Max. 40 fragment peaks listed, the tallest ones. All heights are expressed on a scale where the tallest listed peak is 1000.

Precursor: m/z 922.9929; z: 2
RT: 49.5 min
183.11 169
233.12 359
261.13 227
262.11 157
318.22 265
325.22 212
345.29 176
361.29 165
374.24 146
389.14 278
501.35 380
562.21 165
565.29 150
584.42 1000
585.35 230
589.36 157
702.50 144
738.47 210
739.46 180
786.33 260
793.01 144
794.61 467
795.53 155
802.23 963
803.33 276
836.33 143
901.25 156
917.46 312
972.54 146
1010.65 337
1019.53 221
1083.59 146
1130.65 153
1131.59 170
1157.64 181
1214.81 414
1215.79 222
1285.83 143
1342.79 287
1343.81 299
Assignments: 374.24 y3 +NIK | 584.42 y5 +PI | 794.61 y7 +PI | 1010.65 y9 +SE | 1157.64 y10 +F | 1214.81 y11 +G | 1285.83 y12 +A | 1342.79 y13 +G | 802.23 y15++ +PY | 793.01 y15-H2O++ | 1130.65 b11-H2O | 585.35 y5 13C | 795.53 y7 13C | 1215.79 y11 13C | 1343.81 y13 13C
Candidates, best first:
1. LEPYGAGFSEPIPINIK: near certain
Modifications: none; Intensity explained: 50%; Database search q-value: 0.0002; Source protein: Uncharacterized protein (Ccel_2721, B8I7G1); Protein positions: 13-29; Precursor neutral mass: 1843.971 Da

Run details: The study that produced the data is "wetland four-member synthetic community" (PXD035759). Conditions of this sample: organism: Ruminiclostridium cellulolyticum + Desulfovibrio vulgaris + Methanospirillum hungatei + Methanosaeta concilii; strain: H10 + Hildenborough + JF-1 + GP6; material: cells (quad-culture cell pellet); medium: modified VM medium with 10 g/L cellulose. The peptides result from digestion with trypsin. Instrument used: LTQ Orbitrap Elite. Fragmentation used: HCD. Fragment masses are of low resolution, good to about 0.5 m/z.